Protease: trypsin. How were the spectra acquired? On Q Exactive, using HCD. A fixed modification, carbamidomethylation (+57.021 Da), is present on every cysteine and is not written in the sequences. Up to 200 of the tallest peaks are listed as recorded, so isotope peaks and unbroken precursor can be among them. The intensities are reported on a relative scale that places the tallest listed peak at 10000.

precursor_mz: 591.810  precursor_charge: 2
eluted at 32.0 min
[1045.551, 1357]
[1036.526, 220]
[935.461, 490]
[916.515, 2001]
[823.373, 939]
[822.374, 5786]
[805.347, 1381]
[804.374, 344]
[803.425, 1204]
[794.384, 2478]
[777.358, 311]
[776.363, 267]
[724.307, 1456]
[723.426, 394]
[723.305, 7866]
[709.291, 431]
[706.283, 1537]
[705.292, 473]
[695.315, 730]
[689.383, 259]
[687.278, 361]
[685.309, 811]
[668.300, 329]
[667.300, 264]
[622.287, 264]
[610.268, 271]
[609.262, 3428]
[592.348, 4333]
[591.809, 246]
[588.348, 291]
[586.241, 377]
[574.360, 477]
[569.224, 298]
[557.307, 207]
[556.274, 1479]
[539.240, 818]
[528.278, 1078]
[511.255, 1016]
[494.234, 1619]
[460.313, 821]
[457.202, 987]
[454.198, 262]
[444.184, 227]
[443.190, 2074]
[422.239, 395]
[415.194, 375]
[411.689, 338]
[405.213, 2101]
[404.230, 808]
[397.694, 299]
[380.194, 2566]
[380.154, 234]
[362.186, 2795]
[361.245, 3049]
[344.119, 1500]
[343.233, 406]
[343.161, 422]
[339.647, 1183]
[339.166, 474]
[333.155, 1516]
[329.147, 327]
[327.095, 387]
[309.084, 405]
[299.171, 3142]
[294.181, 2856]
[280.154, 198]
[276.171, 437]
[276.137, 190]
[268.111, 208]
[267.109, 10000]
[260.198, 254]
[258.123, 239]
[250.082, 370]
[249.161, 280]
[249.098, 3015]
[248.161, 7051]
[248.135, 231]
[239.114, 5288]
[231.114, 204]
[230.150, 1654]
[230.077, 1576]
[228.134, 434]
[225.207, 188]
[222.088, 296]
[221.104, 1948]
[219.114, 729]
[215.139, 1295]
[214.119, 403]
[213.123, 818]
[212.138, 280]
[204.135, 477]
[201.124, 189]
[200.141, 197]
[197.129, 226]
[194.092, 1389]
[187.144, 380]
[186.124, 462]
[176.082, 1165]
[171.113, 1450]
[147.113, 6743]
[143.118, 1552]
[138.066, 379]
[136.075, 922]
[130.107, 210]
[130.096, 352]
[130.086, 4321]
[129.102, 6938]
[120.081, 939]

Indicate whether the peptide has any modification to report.
None to report.

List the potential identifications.
#1 HEINDNVLTK	0.99

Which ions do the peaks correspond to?
267.109,b2
723.305,b6
248.161,y2
129.102,y1-H2O
147.113,y1
822.374,b7
239.114,a2
130.086,y1-NH3
609.262,b5
361.245,y3
249.098,b2-H2O
362.186,b3-H2O
380.194,b3
794.384,a7
443.190,int NDNV
916.515,y8
230.150,y2-H2O
494.234,b4
230.077,int ND
706.283,b6-NH3
344.119,int NDN
724.307,b6 M+1
805.347,b7-NH3
1045.551,y9
215.139,int LT
803.425,y7
457.202,int INDN
823.373,b7 M+1
460.313,y4
695.315,a6
935.461,b8
574.360,y5
705.292,b6-H2O
186.124,int NV-CO
228.134,int IN
343.161,int IND
343.233,y3-H2O
214.119,int NV
187.144,int LT-CO
411.689,b7 2+
329.147,int DNV
249.161,y2 M+1
610.268,b5 M+1
689.383,y6
591.809,parent 2+
197.129,int LT-H2O
130.107,y1-H2O M+1
268.111,b2 M+1
200.141,int IN-CO

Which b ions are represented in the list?
b2, b3, b4, b5, b6, b7 and b8.